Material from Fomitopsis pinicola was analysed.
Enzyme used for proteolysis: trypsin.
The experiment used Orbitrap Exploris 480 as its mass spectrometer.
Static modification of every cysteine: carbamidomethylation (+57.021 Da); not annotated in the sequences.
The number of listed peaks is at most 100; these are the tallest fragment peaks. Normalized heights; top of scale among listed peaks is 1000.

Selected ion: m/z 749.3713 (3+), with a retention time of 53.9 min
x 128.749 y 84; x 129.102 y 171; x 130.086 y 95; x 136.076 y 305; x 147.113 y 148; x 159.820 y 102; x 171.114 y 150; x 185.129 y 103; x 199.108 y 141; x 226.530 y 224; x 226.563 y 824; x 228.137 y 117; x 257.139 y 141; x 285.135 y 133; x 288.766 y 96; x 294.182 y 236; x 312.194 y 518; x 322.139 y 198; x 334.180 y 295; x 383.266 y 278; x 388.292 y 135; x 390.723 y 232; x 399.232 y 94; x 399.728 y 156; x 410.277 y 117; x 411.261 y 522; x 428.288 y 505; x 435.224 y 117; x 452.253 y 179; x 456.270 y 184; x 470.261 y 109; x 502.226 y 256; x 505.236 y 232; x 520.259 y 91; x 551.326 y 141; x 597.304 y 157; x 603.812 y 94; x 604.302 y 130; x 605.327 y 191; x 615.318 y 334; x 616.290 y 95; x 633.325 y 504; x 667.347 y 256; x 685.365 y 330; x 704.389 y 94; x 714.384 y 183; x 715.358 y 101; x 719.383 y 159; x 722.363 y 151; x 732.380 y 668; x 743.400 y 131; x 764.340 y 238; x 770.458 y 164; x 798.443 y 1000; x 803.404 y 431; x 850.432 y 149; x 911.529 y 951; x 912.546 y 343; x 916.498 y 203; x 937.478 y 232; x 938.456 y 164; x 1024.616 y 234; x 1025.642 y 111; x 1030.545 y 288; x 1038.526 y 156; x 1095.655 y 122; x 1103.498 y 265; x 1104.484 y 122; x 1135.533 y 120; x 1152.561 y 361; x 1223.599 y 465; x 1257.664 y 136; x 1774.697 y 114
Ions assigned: y5+ 505.236, y6+ 604.302, y7+ 732.380, y8+ 803.404, y9+ 916.498, y10+ 1030.545, y13+ 1257.664, b2+ 285.135, b7+ 764.340, b11+ 1103.498, b14++ 722.363, a2+ 257.139, Imm-Y 136.076
Sequence: HFTAYGSPQGGLNLAQVSGGER (90%)
Elemental formula: C97H148N30O32
Theoretical neutral mass: 2245.0876 Da
Matched intensity: 19%
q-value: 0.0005
Measured neutral mass: 2245.092 Da
Likely co-fragmented peptide: RLENATILIANTSMDTDKIK, charge 3, m/z 749.74; its peaks: y1+ 147.113, y3+ 388.292, b6+ 685.365, y8+ 937.478, b9+ 1024.616, y9+ 1038.526, b10+ 1095.655, y10+ 1152.561, y11+ 1223.599